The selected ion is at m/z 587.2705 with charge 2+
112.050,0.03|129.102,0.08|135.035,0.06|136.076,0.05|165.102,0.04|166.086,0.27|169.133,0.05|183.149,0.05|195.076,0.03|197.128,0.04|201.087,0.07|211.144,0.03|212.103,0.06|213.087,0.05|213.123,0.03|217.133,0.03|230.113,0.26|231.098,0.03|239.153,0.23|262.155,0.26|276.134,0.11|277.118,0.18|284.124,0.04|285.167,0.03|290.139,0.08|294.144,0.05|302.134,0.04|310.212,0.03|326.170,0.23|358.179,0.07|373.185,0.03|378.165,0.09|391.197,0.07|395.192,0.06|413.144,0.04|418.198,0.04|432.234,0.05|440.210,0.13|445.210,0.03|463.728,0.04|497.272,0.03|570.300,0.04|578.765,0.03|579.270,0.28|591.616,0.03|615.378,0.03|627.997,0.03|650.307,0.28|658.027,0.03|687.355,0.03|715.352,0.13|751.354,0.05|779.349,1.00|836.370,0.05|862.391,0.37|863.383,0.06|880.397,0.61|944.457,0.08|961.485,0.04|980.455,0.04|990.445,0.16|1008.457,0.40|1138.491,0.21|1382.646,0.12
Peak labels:
ion	m/z
b6	779.35
b7	880.40
b8	1008.46
b7-H2O	862.39
b5	650.31
b4	579.27
y1	166.09
int. TQ	230.11
y2-NH3	277.12
b8-H2O	990.45
b6-CH4SO	715.35
y2-H2O	276.13
y3-NH3	378.17
b8-CH4SO	944.46
b4 2+	290.14
int. AE	201.09
int. TQ-H2O	212.10
y3	395.19
y2	294.14
int. ET-H2O	213.09
b3	432.23
a6	751.35
a8	980.46
int. AET-H2O	284.12
int. AET	302.13
b2	285.17
int. ET	231.10
First choice: RQFM[Oxidation]AETQF [99%]
Modified residues: oxidation on M4
Monoisotopic mass: 1172.5284 Da
Cleavages seen: 7 of 8
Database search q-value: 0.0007
Source protein: Caprin-1 (CAPRIN1, Q14444)
Residues: 297-305

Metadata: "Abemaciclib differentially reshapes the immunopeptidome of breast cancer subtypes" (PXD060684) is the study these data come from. The specimen is from Homo sapiens. The experiment did not involve protease digestion of the sample. Measured on LTQ FT.